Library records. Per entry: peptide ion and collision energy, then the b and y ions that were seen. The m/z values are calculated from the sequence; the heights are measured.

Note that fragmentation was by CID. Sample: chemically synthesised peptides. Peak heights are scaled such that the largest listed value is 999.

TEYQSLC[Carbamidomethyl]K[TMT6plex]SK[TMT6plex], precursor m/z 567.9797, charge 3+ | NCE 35
231.098/154 <b2>
376.276/307 <y1>
394.161/77 <b3>
410.786/384 <y3(2+)>
463.308/538 <y2>
490.802/922 <y4(2+)>
522.219/230 <b4>
547.344/845 <y5(2+)>
590.860/691 <y6(2+)>
609.251/154 <b5>
620.316/384 <b8(2+)>
654.889/384 <y7(2+)>
663.832/230 <b9(2+)>
722.336/154 <b6>
736.421/999 <y8(2+)>

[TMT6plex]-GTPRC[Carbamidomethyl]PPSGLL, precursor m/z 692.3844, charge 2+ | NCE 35
287.192/60 <b1>
388.239/160 <b2>
389.239/20 <y4>
401.216/60 <b5(2+)>
449.742/20 <b6(2+)>
485.292/10 <b3>
486.292/60 <y5>
498.768/60 <y9(2+)>
541.784/140 <b8(2+)>
570.295/430 <b9(2+)>
583.345/709 <y6>
626.837/999 <b10(2+)>
641.393/130 <b4>
743.376/50 <y7>
801.424/110 <b5>
898.477/10 <b6>
899.477/20 <y8>
996.530/290 <y9>
1082.561/20 <b8>
1097.577/50 <y10>
1139.583/60 <b9>
1252.667/10 <b10>

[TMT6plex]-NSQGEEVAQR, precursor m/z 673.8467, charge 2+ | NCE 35
303.178/30 <y2>
344.213/230 <b1>
366.188/10 <y6(2+)>
374.215/80 <y3>
431.245/180 <b2>
473.283/679 <y4>
502.244/20 <y9(2+)>
559.304/230 <b3>
602.326/509 <y5>
616.325/100 <b4>
731.368/40 <y6>
745.368/519 <b5>
788.390/290 <y7>
874.410/999 <b6>
916.448/130 <y8>
973.479/539 <b7>
1003.480/380 <y9>
1044.516/310 <b8>
1172.574/430 <b9>

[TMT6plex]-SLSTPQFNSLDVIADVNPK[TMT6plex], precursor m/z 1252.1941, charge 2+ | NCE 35
376.276/110 <y1>
430.286/110 <b2>
473.328/999 <y2>
517.318/180 <b3>
587.371/290 <y3>
600.345/160 <y9(2+)>
618.366/440 <b4>
686.440/609 <y4>
801.467/230 <y5>
843.477/170 <b6>
872.504/420 <y6>
943.515/40 <y15(2+)>
985.588/340 <y7>
990.546/170 <b7>
1084.656/559 <y8>
1094.097/10 <y18(2+)>
1104.589/210 <b8>
1191.621/120 <b9>
1199.683/240 <y9>
1304.705/140 <b10>
1312.767/90 <y10>
1399.799/180 <y11>
1419.732/699 <b11>
1513.842/160 <y12>
1518.800/370 <b12>
1631.884/350 <b13>
1660.911/120 <y13>
1702.921/160 <b14>
1788.969/10 <y14>
1817.948/490 <b15>
1886.022/460 <y15>
1917.017/210 <b16>
1987.070/70 <y16>

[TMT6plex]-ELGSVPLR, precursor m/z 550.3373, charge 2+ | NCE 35
175.119/240 <y1>
359.213/400 <b1>
385.256/180 <y3>
472.297/190 <b2>
484.324/60 <y4>
529.318/120 <b3>
571.356/60 <y5>
616.350/400 <b4>
628.378/320 <y6>
715.419/999 <b5>
741.462/539 <y7>
812.472/90 <b6>
925.556/430 <b7>

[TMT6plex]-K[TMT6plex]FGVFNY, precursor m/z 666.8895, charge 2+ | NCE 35
296.124/10 <y2>
445.797/190 <b4(2+)>
519.331/210 <b5(2+)>
576.352/999 <b6(2+)>
587.428/70 <b1>
734.497/20 <b2>
746.351/20 <y6>
791.518/20 <b3>
890.586/80 <b4>
1037.655/50 <b5>

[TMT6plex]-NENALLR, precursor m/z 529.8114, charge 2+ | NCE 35
175.119/310 <y1>
288.203/40 <y2>
344.213/130 <b1>
401.287/40 <y3>
472.324/80 <y4>
473.256/330 <b2>
586.367/370 <y5>
587.299/310 <b3>
658.336/669 <b4>
715.410/130 <y6>
771.420/999 <b5>
884.504/599 <b6>

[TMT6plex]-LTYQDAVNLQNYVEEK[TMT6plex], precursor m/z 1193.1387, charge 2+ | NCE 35
343.254/40 <b1>
376.276/100 <y1>
444.302/90 <b2>
505.318/130 <y2>
607.365/50 <b3>
626.343/10 <y8(2+)>
634.361/180 <y3>
733.429/120 <y4>
735.424/130 <b4>
850.451/999 <b5>
889.960/30 <y13(2+)>
896.493/150 <y5>
921.488/270 <b6>
1010.536/290 <y6>
1020.556/480 <b7>
1022.015/230 <y15(2+)>
1134.599/360 <b8>
1138.594/140 <y7>
1247.683/200 <b9>
1251.678/240 <y8>
1365.721/589 <y9>
1375.742/190 <b10>
1464.790/210 <y10>
1489.785/120 <b11>
1535.827/779 <y11>
1650.854/180 <y12>
1652.848/130 <b12>
1751.917/150 <b13>
1778.912/70 <y13>
1880.959/80 <b14>
1941.976/70 <y14>

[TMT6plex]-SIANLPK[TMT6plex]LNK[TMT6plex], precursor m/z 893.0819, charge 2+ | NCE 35
317.202/80 <b1>
376.276/60 <y1>
430.286/120 <b2>
490.319/90 <y2>
501.323/130 <b3>
529.360/170 <y5(2+)>
585.902/50 <y6(2+)>
591.884/40 <b7(2+)>
603.403/80 <y3>
615.366/470 <b4>
642.924/70 <y7(2+)>
648.426/40 <b8(2+)>
678.442/90 <y8(2+)>
705.448/110 <b9(2+)>
728.450/450 <b5>
734.984/120 <y9(2+)>
825.503/10 <b6>
960.661/40 <y4>
1057.713/999 <y5>
1170.797/150 <y6>
1182.761/80 <b7>
1284.840/160 <y7>
1295.845/80 <b8>
1355.877/170 <y8>
1409.888/70 <b9>
1468.962/50 <y9>

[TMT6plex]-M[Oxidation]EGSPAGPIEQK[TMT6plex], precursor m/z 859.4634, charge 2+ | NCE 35
504.334/400 <y2>
633.377/200 <y3>
650.302/400 <b4>
818.392/599 <b6>
843.514/200 <y5>
900.535/400 <y6>
1068.625/999 <y8>
1212.679/400 <y10>

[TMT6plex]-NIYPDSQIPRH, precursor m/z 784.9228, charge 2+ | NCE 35
344.213/190 <b1>
409.231/60 <y3>
457.297/250 <b2>
522.315/20 <y4>
620.361/400 <b3>
650.373/20 <y5>
707.388/390 <b10(2+)>
737.405/999 <y6>
832.440/969 <b5>
852.432/20 <y7>
919.472/20 <b6>
949.485/350 <y8>
1047.531/100 <b7>
1112.548/240 <y9>
1160.615/170 <b8>
1225.632/90 <y10>
1413.769/50 <b10>